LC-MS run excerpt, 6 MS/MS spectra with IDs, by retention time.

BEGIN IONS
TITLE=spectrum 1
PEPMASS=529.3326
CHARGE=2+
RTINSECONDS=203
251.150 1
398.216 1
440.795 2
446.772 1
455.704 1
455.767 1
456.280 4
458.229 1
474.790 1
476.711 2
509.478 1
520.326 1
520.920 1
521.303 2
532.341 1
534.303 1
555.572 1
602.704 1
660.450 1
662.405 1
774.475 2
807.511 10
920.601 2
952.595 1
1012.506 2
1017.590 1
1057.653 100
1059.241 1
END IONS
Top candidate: HIFKGLSKK 0.90
Fragment annotation: 251.150 -> b2 | 398.216 -> b3 | 456.280 -> b8(2+) | 520.326 -> precursor-H2O(2+) | 532.341 -> y5 | 660.450 -> y6 | 807.511 -> y7 | 920.601 -> y8 | 1057.653 -> precursor

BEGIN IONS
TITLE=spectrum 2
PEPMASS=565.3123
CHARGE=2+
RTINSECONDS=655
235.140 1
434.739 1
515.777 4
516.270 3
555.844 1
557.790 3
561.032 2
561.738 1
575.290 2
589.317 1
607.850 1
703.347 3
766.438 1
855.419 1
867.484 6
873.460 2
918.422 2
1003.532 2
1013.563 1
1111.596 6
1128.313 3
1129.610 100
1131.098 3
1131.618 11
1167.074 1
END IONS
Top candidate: VYTKMMTKK 0.90
Fragment annotation: 235.140 -> a2 | 515.777 -> y8(2+) | 516.270 -> y8(2+) isotope | 766.438 -> y6 | 855.419 -> b7 | 867.484 -> y7 | 1129.610 -> precursor

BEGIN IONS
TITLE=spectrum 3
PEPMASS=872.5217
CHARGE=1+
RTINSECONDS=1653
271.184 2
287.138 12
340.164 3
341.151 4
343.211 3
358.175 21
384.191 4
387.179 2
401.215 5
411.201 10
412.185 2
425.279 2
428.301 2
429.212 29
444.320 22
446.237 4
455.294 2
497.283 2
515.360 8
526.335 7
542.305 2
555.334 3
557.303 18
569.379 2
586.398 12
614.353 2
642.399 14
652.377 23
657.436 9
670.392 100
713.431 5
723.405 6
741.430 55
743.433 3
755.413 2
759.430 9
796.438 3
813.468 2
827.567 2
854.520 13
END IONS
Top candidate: SQAAAKLAL 0.99
Fragment annotation: 287.138 -> b3 | 340.164 -> b4-H2O | 341.151 -> b4-NH3 | 358.175 -> b4 | 401.215 -> a5 | 411.201 -> b5-H2O | 412.185 -> b5-NH3 | 429.212 -> b5 | 444.320 -> y4 | 515.360 -> y5 | 557.303 -> b6 | 569.379 -> y6-NH3 | 586.398 -> y6 | 642.399 -> a7 | 652.377 -> b7-H2O | 657.436 -> y7 | 670.392 -> b7 | 713.431 -> a8 | 741.430 -> b8 | 854.520 -> precursor-H2O

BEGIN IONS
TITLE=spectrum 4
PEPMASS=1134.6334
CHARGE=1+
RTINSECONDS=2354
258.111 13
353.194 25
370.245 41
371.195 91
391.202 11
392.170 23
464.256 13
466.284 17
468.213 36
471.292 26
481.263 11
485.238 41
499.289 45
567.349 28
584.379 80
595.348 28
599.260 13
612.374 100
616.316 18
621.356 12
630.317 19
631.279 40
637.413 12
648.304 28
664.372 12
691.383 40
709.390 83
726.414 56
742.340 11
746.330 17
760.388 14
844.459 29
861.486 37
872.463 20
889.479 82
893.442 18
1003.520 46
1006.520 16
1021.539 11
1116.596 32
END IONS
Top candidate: KLQELNYNL 0.99
Fragment annotation: 258.111 -> QE internal | 370.245 -> b3 | 371.195 -> LQE internal | 391.202 -> y3-H2O | 471.292 -> a4 | 485.238 -> QELN internal | 499.289 -> b4 | 584.379 -> a5 | 595.348 -> b5-NH3 | 612.374 -> b5 | 709.390 -> b6-NH3 | 726.414 -> b6 | 861.486 -> a7 | 889.479 -> b7 | 893.442 -> y7 | 1003.520 -> b8 | 1006.520 -> y8 | 1116.596 -> precursor-H2O

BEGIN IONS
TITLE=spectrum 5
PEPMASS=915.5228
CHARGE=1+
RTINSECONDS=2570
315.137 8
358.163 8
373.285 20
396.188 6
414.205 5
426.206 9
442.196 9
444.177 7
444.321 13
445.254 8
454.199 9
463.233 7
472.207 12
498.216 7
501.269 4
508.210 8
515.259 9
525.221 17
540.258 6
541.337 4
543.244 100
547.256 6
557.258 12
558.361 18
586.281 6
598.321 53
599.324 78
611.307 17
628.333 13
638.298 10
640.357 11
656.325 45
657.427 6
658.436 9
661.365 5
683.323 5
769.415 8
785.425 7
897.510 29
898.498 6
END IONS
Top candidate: EEVNAILK 0.99
Fragment annotation: 358.163 -> b3 | 373.285 -> y3 | 414.205 -> EVNA internal | 444.321 -> y4 | 454.199 -> b4-H2O | 472.207 -> b4 | 541.337 -> y5-NH3 | 543.244 -> b5 | 558.361 -> y5 | 628.333 -> a6 | 656.325 -> b6 | 657.427 -> y6 | 769.415 -> b7 | 897.510 -> precursor-H2O | 898.498 -> precursor-NH3

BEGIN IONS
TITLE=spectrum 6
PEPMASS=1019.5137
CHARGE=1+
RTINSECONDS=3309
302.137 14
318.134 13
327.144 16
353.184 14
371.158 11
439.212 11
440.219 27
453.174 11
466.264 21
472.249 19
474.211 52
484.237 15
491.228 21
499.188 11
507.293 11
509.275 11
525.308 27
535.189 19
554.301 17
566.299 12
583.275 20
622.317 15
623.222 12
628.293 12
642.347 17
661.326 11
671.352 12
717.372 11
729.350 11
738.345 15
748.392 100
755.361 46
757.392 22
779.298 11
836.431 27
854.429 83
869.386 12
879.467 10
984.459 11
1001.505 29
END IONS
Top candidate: SPSPALSDVF 0.90
Fragment annotation: 302.137 -> SDV internal | 353.184 -> PSPA internal | 440.219 -> b5 | 466.264 -> PSPAL internal | 484.237 -> PALSD internal | 622.317 -> b7-H2O | 748.392 -> y7 | 755.361 -> b8 | 836.431 -> b9-H2O | 854.429 -> b9 | 1001.505 -> precursor-H2O

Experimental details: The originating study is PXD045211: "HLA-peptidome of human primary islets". The sample derives from Homo sapiens. Conditions of this sample: material: pancreatic islets; clinical group: non-diabetic donor; treatment: none (untreated); extract: HLA class I-bound peptides (W6/32 immunoprecipitation). Note that the peptides were measured with no protease digestion. What were the spectra measured on? timsTOF SCP.